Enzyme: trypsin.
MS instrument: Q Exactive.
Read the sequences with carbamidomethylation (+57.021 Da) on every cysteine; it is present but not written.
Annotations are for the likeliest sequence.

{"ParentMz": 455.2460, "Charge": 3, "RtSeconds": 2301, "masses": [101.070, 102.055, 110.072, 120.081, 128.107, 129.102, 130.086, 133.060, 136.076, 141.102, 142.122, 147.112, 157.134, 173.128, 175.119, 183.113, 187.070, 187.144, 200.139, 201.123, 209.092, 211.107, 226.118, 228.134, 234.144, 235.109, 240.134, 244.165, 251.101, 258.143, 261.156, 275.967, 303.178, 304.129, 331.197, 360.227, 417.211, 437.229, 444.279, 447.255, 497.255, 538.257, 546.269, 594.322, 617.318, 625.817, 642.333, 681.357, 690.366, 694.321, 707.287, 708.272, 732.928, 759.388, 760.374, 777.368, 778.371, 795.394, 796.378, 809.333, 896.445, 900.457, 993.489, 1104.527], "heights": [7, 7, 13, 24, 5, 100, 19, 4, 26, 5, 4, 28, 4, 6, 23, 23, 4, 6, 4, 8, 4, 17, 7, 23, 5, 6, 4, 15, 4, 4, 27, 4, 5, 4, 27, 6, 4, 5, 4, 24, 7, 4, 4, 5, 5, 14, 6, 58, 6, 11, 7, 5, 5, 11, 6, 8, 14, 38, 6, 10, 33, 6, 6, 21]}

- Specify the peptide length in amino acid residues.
  It has 12 residues.

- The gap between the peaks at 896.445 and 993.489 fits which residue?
  The distance between the peaks is 97.044, which fits the residue mass of proline (P), 97.053.

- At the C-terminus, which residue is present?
  K, lysine.

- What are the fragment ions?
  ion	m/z
immonium E	102.06
immonium H	110.07
y1-H2O	129.10
y1-NH3	130.09
y1	147.11
y2	234.14
b5 2+	303.18
y3	331.20
y4	444.28
y9 2+	497.26
y11-NH3 2+	617.32
y11 2+	625.82
y7	759.39
y8	896.45
y9	993.49
y10-H2O	1104.53

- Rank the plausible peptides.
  {"LKEPHGEELPSK": "99%"}

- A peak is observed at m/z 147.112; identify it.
  That's y1 at m/z 147.112, in other words the last residue (K), charge 1+.